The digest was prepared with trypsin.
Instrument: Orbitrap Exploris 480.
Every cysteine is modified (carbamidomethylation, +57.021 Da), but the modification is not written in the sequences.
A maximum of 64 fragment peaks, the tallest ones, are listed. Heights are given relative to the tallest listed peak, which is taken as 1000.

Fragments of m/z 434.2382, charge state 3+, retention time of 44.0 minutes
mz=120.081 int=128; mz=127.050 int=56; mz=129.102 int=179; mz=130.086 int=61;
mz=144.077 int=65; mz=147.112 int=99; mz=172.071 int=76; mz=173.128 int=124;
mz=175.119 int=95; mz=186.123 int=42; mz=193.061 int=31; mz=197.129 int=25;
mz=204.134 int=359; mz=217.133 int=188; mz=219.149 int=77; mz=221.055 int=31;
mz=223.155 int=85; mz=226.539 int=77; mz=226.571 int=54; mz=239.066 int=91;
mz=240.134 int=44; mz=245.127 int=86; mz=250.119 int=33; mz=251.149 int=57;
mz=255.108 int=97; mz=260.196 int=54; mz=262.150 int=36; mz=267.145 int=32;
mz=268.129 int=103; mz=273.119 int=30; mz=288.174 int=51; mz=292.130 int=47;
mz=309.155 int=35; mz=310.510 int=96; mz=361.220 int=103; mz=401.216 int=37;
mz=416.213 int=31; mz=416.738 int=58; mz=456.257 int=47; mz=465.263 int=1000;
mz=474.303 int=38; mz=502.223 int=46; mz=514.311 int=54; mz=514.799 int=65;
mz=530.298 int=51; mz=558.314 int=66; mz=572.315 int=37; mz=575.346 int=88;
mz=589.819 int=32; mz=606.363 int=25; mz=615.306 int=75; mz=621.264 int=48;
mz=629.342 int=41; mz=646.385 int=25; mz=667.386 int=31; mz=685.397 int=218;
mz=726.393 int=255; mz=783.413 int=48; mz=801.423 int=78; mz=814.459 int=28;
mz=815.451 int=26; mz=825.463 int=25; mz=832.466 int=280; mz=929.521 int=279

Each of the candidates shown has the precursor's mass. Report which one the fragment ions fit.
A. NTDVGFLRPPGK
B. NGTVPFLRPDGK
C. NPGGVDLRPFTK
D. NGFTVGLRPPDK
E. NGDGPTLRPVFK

Answer: B (NGTVPFLRPDGK). Matched b and y ions per candidate: 2 for A, 12 for B, 1 for C, 2 for D and 3 for E.

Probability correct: 0.99
Peak labels:
imm F: 120.081
y1-H2O: 129.102
y1-NH3: 130.086
a2: 144.077
y1: 147.112
b2: 172.071
y2-H2O: 186.123
int. VP: 197.129
y2: 204.134
a3: 245.127
b3-H2O: 255.108
b3: 273.119
y4: 416.213
y7²⁺: 416.738
y8-H2O²⁺: 456.257
y8²⁺: 465.263
int. PFLR: 514.311
y9²⁺: 514.799
y5: 572.315
y6-H2O: 667.386
y6: 685.397
int. PFLRPD: 726.393
y7-H2O: 814.459
y7: 832.466
y8: 929.521